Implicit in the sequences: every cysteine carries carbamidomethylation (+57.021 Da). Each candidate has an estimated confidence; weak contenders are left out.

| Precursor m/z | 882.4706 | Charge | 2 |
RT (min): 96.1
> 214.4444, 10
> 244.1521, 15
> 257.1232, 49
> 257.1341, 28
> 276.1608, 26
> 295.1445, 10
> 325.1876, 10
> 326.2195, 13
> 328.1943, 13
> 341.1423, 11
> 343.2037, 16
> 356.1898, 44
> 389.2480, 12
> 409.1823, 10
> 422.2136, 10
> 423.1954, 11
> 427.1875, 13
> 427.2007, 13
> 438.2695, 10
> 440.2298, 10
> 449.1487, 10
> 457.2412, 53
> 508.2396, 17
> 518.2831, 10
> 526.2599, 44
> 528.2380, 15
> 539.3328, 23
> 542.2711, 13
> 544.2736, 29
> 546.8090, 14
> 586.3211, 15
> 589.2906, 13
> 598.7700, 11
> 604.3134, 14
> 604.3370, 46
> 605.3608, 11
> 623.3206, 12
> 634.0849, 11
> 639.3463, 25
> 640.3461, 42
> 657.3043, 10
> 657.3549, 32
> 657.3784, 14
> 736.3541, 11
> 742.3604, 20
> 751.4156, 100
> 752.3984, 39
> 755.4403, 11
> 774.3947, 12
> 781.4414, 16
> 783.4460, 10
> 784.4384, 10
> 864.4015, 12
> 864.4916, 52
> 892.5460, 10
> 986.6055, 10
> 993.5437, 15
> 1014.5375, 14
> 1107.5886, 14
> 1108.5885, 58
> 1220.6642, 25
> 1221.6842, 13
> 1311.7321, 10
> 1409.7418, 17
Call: NAAVTSINELFSQITR, high
Theoretical neutral mass: 1762.9214 Da
Error: +3.0 ppm
Bond coverage: 10 of 15
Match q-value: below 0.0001
Organism: Schizosaccharomyces pombe
Observed mass: 1762.927 Da
Marked peaks: b3 at 257.1232; b4 at 356.1898; y3 at 389.2480; b5 at 457.2412; b6-H2O at 526.2599; b6 at 544.2736; y5-H2O at 586.3211; y5 at 604.3370; b7-H2O at 639.3463; b7 at 657.3549; y6 at 751.4156; y7 at 864.4916; y8 at 993.5437; y9 at 1107.5886; y10 at 1220.6642

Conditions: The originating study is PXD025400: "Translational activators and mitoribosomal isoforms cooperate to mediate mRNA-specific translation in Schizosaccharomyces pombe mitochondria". Sample source (organism): Schizosaccharomyces pombe 927. Sample conditions: material: mitochondria; extract: anti-cMyc immunoprecipitate. Protein cleavage by trypsin. Measured on timsTOF Pro.